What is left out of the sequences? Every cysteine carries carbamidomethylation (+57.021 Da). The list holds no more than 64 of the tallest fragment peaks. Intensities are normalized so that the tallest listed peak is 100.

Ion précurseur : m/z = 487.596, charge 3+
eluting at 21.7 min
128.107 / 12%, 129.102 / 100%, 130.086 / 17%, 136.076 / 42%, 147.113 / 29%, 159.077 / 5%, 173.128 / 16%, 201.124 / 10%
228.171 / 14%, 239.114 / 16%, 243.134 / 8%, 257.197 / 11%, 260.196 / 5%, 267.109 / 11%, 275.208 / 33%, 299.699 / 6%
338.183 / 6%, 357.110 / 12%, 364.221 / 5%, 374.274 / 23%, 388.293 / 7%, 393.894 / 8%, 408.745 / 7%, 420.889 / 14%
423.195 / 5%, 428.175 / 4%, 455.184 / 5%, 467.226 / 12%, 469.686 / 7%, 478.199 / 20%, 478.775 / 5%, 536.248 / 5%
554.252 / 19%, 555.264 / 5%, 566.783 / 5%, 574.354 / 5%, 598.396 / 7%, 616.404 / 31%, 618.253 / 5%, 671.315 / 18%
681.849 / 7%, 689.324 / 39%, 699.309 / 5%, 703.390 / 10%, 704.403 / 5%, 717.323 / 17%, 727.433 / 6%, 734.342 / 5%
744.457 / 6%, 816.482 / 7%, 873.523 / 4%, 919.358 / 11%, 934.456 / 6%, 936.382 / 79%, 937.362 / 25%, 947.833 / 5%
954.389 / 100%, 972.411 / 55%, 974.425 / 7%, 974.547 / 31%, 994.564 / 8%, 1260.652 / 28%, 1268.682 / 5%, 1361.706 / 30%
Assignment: VTHESYQELVKK
Match probability: 99%
Not ruled out: none
Molecular formula: C65H105N17O21
Theoretical neutral mass: 1459.7671 Da
Cleavages seen: 11 of 11
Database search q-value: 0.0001
From protein: Merozoite surface protein 1 (MSP1, Q8I0U8)
Location: 20-31
Protein's organism: Plasmodium falciparum
Peak annotations:
147.113  y(1)
275.208  y(2)
374.274  y(3)
616.404  y(5)
744.457  y(6)
994.564  y(8)
1260.652  y(10)
420.889  y(10)^3+
1361.706  y(11)
201.124  b(2)
338.183  b(3)
467.226  b(4)
554.252  b(5)
717.323  b(6)
423.195  b(7)^2+
974.425  b(8)
129.102  y(1)-H2O
130.086  y(1)-NH3
257.197  y(2)-H2O
598.396  y(5)-H2O
299.699  y(5)-H2O^2+
727.433  y(6)-NH3
364.221  y(6)-NH3^2+
536.248  b(5)-H2O
699.309  b(6)-H2O
173.128  a(2)
689.324  a(6)
136.076  Imm-Y

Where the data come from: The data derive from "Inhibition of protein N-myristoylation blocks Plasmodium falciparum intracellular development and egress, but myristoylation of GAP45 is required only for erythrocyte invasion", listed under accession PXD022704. The sample is from Plasmodium falciparum 3D7. Conditions of this sample: strain: 3D7; material: schizont-stage parasites (saponin-lysed infected erythrocytes); treatment: vehicle (DMSO); time: 11 hours labelling, 34 to 45 hours post-invasion; medium: RPMI 1640 with Albumax II; extract: YnMyr-labelled proteins, neutravidin enriched. The proteins were cleaved with trypsin. The experiment used Q Exactive as its mass spectrometer.